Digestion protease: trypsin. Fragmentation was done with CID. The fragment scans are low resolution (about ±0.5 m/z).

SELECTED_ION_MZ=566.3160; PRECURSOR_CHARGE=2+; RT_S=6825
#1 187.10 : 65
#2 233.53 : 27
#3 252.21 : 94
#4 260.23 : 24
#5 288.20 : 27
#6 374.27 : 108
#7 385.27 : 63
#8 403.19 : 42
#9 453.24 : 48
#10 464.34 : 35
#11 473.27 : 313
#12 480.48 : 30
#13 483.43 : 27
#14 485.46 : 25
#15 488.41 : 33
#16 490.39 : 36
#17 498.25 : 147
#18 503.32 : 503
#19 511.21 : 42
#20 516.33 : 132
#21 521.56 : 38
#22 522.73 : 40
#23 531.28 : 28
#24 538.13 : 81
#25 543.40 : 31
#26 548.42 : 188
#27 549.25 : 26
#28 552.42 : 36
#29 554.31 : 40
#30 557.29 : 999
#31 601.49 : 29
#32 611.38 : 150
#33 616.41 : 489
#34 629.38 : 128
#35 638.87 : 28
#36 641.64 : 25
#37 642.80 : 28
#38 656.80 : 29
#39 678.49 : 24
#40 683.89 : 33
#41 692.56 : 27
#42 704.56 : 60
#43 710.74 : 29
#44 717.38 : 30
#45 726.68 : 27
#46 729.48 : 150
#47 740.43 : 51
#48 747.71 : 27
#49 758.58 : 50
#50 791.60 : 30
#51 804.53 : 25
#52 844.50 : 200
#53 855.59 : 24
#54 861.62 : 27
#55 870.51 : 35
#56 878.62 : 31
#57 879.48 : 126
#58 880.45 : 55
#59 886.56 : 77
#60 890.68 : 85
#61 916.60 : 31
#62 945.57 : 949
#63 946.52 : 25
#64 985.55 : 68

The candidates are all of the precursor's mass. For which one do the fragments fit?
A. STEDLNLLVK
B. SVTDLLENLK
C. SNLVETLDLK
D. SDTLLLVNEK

Option B. How many b and y ions does each candidate match? 3 for A, 16 for B, 5 for C and 2 for D.

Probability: 99%
Peak identities: b2+ = 187.10; b3+ = 288.20; y3+ = 374.27; b4-H2O+ = 385.27; b4+ = 403.19; y8++ = 473.27; b5-H2O+ = 498.25; y4+ = 503.32; b5+ = 516.33; prec-H2O++ = 557.29; b6-H2O+ = 611.38; y5+ = 616.41; b6+ = 629.38; y6+ = 729.48; b7-H2O+ = 740.43; y7+ = 844.50; y8+ = 945.57; y8+ 13C = 946.52; b9+ = 985.55